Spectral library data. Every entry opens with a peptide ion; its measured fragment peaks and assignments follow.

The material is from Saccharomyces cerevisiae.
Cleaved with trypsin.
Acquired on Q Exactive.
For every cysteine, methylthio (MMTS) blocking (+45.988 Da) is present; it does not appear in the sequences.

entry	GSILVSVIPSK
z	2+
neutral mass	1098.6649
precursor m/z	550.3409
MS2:
	84.045	8
	84.081	6 K-NH3 immonium
	86.097	100 L/I immonium
	97.485	2
	101.071	5
	102.055	2
	110.071	8
	120.081	8
	129.102	7 y1-H2O
	130.065	2
	136.075	17
	147.112	10 y1
	157.097	2 internal PS-CO
	157.133	2
	159.091	6
	175.118	13
	183.148	6 internal IP-CO
	185.091	7 internal PS
	185.164	6
	187.144	9
	189.086	2
	199.071	2
	199.180	2
	211.144	6 internal IP
	216.098	2
	234.144	2 y2
	240.134	20 b3-H2O
	249.158	10
	258.143	12 b3
	268.164	4
	288.202	4
	294.181	2
	295.140	5
	313.150	5
	331.197	41 y3
	340.160	4
	371.228	2 b4
	399.183	2
	444.279	6 y4
	458.258	2
	474.279	4
	475.281	4
	493.286	8
	573.347	7
	574.348	10
	630.378	14 y6
	651.387	15
	672.417	9
	673.421	14
	702.373	5
	729.449	18 y7
	764.473	6
	782.481	2
	800.470	2
	801.477	9
	802.494	2
	823.456	9
	842.527	5 y8
	865.512	2
	883.532	2
	887.500	5
	888.509	30
	916.502	2
	985.560	6
Estimated probability: 99%